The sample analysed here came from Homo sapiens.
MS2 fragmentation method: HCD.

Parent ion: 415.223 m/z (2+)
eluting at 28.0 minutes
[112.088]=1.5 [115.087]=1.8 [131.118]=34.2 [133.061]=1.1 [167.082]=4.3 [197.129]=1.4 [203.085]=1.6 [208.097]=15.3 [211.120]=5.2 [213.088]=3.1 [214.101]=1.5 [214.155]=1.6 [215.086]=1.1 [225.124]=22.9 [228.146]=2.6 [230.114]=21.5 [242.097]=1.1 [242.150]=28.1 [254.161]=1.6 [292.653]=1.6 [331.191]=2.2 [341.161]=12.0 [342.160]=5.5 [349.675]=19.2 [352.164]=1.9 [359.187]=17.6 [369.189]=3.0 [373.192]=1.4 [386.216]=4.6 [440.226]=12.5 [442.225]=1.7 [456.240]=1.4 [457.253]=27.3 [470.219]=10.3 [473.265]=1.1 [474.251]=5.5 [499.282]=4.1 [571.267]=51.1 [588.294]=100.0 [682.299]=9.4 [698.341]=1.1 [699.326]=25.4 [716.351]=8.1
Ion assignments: y1 (133.061); y2 (230.114); y3 (386.216); y4 (457.253); y5 (588.294); y6 (716.351); b2 (242.150); b3 (373.192); y2-NH3 (213.088); y3-NH3 (369.189); y4-NH3 (440.226); y5-NH3 (571.267); y6-NH3 (699.326); b2-NH3 (225.124); a2 (214.155); internal MA (203.085); internal AR (228.146); internal RP (254.161); internal MAR (359.187); internal MARP (456.240); immonium R-NH3 (112.088)
Sequence: LQMARPN
Probability correct: 0.99
PTMs: none
Monoisotopic mass: 828.4276 Da
Share of listed intensity explained: 70%
Source protein: Oncostatin-M (OSM, P13725)
Position in protein: 136-142